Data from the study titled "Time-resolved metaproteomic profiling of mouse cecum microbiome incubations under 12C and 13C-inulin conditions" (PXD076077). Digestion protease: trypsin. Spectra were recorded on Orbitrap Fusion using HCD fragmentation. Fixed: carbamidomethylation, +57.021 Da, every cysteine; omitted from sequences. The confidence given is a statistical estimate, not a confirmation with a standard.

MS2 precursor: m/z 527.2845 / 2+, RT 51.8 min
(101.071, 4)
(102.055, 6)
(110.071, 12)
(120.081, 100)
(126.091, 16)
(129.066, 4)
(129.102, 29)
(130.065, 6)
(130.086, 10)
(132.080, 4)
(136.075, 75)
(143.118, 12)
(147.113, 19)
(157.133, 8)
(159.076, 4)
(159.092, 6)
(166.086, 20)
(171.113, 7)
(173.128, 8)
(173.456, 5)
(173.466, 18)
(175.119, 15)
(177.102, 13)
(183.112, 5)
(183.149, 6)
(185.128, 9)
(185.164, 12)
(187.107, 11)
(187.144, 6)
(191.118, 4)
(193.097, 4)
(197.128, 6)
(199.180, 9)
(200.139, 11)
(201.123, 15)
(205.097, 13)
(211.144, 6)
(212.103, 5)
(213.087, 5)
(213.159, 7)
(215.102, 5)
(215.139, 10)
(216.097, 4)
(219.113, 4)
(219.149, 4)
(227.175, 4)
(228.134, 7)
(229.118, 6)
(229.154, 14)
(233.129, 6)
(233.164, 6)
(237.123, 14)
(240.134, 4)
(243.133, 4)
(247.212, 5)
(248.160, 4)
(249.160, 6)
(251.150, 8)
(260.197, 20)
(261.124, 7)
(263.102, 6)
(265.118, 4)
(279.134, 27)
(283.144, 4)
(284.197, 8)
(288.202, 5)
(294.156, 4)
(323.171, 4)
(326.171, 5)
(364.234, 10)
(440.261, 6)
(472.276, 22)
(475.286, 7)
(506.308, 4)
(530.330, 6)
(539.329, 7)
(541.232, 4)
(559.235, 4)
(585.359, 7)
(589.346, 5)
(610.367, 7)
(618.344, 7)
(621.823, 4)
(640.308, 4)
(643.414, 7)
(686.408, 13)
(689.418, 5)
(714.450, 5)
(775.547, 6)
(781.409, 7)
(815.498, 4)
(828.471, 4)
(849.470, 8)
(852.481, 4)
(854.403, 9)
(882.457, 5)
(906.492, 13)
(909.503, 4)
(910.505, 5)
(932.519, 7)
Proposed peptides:
1. FGYTLPDLK 0.99
Elemental formula: C51H76N10O14
Intensity explained: 37%
Bond coverage: 7 of 8
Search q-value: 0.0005
Measured neutral mass: 1052.554 Da
Interpreted peaks: F immonium at 120.081; y1-H2O at 129.102; y1-NH3 at 130.086; Y immonium at 136.075; y1 at 147.113; a2 at 177.102; b2 at 205.097; y2 at 260.197; internal-LPD at 326.171; y4 at 472.276; y5 at 585.359; y6 at 686.408; y7 at 849.470; y8 at 906.492